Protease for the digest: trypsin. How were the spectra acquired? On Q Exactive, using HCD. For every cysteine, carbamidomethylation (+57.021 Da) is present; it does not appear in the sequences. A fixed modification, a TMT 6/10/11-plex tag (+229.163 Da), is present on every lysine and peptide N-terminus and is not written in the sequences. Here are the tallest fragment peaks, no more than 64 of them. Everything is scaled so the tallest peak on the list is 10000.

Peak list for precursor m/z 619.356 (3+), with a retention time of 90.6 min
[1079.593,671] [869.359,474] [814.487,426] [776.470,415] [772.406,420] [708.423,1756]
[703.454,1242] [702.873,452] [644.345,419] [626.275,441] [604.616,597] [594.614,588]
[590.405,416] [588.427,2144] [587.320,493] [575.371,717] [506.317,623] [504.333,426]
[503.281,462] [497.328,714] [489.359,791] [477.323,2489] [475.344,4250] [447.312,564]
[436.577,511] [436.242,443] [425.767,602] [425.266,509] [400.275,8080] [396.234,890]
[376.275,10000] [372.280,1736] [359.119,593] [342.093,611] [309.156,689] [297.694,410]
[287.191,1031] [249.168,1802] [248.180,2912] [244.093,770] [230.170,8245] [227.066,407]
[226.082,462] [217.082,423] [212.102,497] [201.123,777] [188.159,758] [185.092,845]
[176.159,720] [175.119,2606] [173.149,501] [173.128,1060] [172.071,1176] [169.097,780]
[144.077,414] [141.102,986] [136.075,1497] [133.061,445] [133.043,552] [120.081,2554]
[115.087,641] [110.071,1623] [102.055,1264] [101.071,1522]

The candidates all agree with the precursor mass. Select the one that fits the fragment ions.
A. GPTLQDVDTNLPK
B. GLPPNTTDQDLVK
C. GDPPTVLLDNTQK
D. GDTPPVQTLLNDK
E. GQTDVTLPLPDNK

Selected: B, GLPPNTTDQDLVK.

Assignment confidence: 99%
Explained peaks:
376.275: y1
475.344: y2
588.427: y3
703.454: y4
287.191: b1
400.275: b2
497.328: b3
708.423: b5
814.487: y5-NH3
372.280: a2
309.156: internal PPN
359.119: internal DQD
626.275: internal PPNTTD
101.071: immonium Q
230.170: intact tag